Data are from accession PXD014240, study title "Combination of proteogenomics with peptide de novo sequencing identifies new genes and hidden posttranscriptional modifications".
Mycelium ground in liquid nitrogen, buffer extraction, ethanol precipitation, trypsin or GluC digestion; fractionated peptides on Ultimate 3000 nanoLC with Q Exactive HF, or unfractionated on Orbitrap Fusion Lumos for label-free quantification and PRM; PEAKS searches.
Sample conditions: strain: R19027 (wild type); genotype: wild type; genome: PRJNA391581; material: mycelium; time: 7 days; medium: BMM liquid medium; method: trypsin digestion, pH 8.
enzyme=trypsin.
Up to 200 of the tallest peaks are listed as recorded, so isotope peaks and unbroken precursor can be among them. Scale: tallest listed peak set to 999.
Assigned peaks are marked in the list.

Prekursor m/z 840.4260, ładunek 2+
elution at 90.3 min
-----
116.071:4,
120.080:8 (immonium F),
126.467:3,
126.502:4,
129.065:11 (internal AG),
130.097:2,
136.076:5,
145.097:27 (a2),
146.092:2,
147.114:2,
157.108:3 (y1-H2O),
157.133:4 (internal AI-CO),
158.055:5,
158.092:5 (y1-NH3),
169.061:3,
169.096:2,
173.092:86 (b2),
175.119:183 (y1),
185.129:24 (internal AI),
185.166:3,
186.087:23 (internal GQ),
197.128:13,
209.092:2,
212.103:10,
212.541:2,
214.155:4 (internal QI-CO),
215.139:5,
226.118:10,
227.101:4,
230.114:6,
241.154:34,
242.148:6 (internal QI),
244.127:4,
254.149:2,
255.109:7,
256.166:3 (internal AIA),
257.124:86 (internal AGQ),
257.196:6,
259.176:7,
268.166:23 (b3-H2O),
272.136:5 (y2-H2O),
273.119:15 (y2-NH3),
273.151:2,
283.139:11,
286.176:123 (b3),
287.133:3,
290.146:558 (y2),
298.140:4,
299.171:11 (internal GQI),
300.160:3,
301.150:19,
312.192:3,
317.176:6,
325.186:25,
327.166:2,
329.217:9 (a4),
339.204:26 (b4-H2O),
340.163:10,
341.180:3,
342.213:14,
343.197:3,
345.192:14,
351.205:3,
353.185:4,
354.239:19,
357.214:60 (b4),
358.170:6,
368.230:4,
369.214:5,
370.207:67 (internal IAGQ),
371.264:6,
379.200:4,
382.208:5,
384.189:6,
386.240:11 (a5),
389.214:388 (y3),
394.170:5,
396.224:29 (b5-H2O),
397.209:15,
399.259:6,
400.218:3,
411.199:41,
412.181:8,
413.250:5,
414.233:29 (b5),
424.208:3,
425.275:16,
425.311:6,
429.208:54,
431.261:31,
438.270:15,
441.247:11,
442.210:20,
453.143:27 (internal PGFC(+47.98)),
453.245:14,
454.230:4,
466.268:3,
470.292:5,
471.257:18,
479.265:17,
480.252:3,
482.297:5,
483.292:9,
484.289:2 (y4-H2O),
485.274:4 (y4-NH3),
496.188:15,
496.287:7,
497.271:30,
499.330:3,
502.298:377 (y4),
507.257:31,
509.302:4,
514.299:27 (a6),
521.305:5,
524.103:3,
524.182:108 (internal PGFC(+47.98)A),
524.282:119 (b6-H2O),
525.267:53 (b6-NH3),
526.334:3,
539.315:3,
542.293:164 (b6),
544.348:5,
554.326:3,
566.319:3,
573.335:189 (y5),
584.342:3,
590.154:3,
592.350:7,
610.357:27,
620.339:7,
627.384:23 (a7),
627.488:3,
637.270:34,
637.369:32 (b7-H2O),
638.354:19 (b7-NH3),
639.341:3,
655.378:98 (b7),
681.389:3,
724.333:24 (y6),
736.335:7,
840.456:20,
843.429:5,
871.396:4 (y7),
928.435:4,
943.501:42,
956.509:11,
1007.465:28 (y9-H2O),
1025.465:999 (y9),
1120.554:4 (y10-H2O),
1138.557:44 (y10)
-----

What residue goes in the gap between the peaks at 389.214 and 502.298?
A gap of 113.084 fits leucine or isoleucine (L/I), residue mass 113.084.

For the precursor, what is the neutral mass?
1678.837 Da = 2 × (m/z − 1.00728).

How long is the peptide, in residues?
The peptide has 16 residues.

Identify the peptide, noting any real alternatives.
1. TAIAGQIPGFC(+47.98)ALVDR | 0.90

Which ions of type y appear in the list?
y1, y2, y3, y4, y5, y6, y7, y9 and y10.